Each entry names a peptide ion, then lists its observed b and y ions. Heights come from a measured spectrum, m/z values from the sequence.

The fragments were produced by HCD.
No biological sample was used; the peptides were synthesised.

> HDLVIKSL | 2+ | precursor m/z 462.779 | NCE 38
- 110.071 [100] (imm. H)
- 132.102 [20] (y1)
- 219.134 [27] (y2)
- 233.126 [2] (b4++)
- 253.093 [77] (b2)
- 347.229 [13] (y3)
- 366.177 [73] (b3)
- 397.232 [6] (b7++)
- 460.313 [2] (y4)
- 465.246 [81] (b4)
- 559.381 [1] (y5)
- 578.330 [15] (b5)
- 706.425 [1] (b6)

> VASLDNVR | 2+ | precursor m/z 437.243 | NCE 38
- 171.113 [43] (b2)
- 175.119 [65] (y1)
- 258.145 [13] (b3)
- 274.187 [9] (y2)
- 388.230 [45] (y3)
- 503.257 [42] (y4)
- 616.341 [22] (y5)
- 703.373 [100] (y6)
- 774.410 [49] (y7)

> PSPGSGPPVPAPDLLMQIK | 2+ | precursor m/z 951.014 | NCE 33
- 147.113 [13] (y1)
- 185.092 [14] (b2)
- 260.197 [17] (y2)
- 282.145 [3] (b3)
- 339.166 [10] (b4)
- 388.255 [11] (y3)
- 426.198 [6] (b5)
- 483.220 [11] (b6)
- 519.296 [24] (y4)
- 580.273 [4] (b7)
- 632.380 [9] (y5)
- 677.325 [2] (b8)
- 709.907 [43] (y13++)
- 745.464 [12] (y6)
- 776.394 [29] (b9)
- 858.971 [47] (y17++)
- 860.491 [3] (y7)
- 902.487 [5] (y18++)
- 944.484 [8] (b11)
- 957.544 [28] (y8)
- 1028.581 [5] (y9)
- 1125.634 [100] (y10)
- 1156.563 [6] (b13)
- 1224.702 [5] (y11)
- 1269.647 [5] (b14)
- 1321.755 [18] (y12)
- 1382.731 [3] (b15)
- 1418.808 [18] (y13)
- 1475.829 [8] (y14)
- 1562.861 [2] (y15)
- 1619.883 [3] (y16)

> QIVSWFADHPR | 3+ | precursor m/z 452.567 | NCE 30
- 175.119 [15] (y1)
- 205.119 [13] (y3++)
- 242.150 [7] (b2)
- 262.632 [7] (y4++)
- 272.172 [46] (y2)
- 298.151 [13] (y5++)
- 371.685 [42] (y6++)
- 409.231 [71] (y3)
- 464.725 [23] (y7++)
- 508.241 [39] (y8++)
- 524.258 [40] (y4)
- 557.775 [12] (y9++)
- 595.295 [100] (y5)
- 614.330 [5] (b5)
- 742.363 [94] (y6)
- 928.442 [12] (y7)
- 1015.474 [10] (y8)

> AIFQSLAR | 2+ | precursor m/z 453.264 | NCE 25
- 175.119 [6] (y1)
- 185.128 [36] (b2)
- 246.156 [5] (y2)
- 287.669 [2] (y5++)
- 332.197 [4] (b3)
- 359.240 [4] (y3)
- 361.203 [50] (y6++)
- 417.745 [4] (y7++)
- 446.272 [42] (y4)
- 460.255 [3] (b4)
- 574.331 [34] (y5)
- 721.399 [100] (y6)

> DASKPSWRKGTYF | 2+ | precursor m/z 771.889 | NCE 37
- 166.086 [2] (y1)
- 187.071 [13] (b2)
- 274.103 [3] (b3)
- 329.150 [3] (y2)
- 522.767 [1] (y8++)
- 557.294 [1] (b10++)
- 571.293 [9] (y9++)
- 615.314 [6] (y5)
- 635.341 [3] (y10++)
- 678.857 [3] (y11++)
- 689.349 [1] (b12++)
- 714.375 [2] (y12++)
- 771.415 [6] (y6)
- 957.494 [5] (y7)
- 1044.526 [9] (y8)
- 1056.558 [1] (b9)
- 1141.579 [100] (y9)
- 1269.674 [2] (y10)
- 1356.706 [1] (y11)

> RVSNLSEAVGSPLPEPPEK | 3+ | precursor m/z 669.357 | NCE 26
- 147.113 [5] (y1)
- 256.177 [1] (b2)
- 276.155 [2] (y2)
- 329.188 [5] (b6++)
- 348.682 [20] (y6++)
- 373.208 [4] (y3)
- 393.709 [16] (b7++)
- 429.227 [59] (b8++)
- 453.750 [33] (y8++)
- 457.252 [4] (b4)
- 470.261 [55] (y4)
- 478.762 [28] (b9++)
- 497.266 [11] (y9++)
- 507.272 [23] (b10++)
- 550.788 [7] (b11++)
- 570.336 [15] (b5)
- 599.304 [3] (y5)
- 599.315 [3] (b12++)
- 655.857 [5] (b13++)
- 657.368 [11] (b6)
- 696.356 [96] (y6)
- 786.410 [46] (b7)
- 809.440 [11] (y7)
- 857.448 [91] (b8)
- 906.493 [100] (y8)
- 956.516 [34] (b9)
- 993.525 [21] (y9)
- 1013.537 [20] (b10)
- 1050.547 [68] (y10)
- 1100.569 [36] (b11)
- 1149.615 [5] (y11)
- 1220.652 [2] (y12)
- 1310.706 [8] (b13)

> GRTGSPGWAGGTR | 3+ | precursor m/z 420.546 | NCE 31
- 158.092 [5] (b3++)
- 175.119 [16] (y1)
- 214.130 [2] (b2)
- 231.127 [3] (y5++)
- 278.646 [5] (b6++)
- 307.156 [3] (b7++)
- 315.178 [1] (b3)
- 324.167 [1] (y6++)
- 333.188 [12] (y3)
- 372.199 [4] (b4)
- 390.210 [100] (y4)
- 400.196 [8] (b8++)
- 401.204 [4] (y8++)
- 435.714 [4] (b9++)
- 444.720 [5] (y9++)
- 459.231 [30] (b5)
- 461.247 [90] (y5)
- 613.305 [79] (b7)
- 647.326 [11] (y6)
- 704.347 [14] (y7)
- 799.385 [13] (b8)
- 801.400 [2] (y8)

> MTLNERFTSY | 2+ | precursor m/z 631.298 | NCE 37
- 182.081 [60] (y1)
- 233.095 [44] (b2)
- 269.113 [36] (y2)
- 346.180 [2] (b3)
- 370.161 [2] (y3)
- 373.187 [1] (b6++)
- 460.222 [2] (b4)
- 497.245 [1] (b8++)
- 517.229 [3] (y4)
- 589.265 [2] (b5)
- 673.330 [31] (y5)
- 745.366 [15] (b6)
- 802.373 [29] (y6)
- 892.435 [3] (b7)
- 916.416 [100] (y7)
- 993.482 [6] (b8)
- 1029.500 [88] (y8)
- 1080.514 [2] (b9)
- 1130.548 [47] (y9)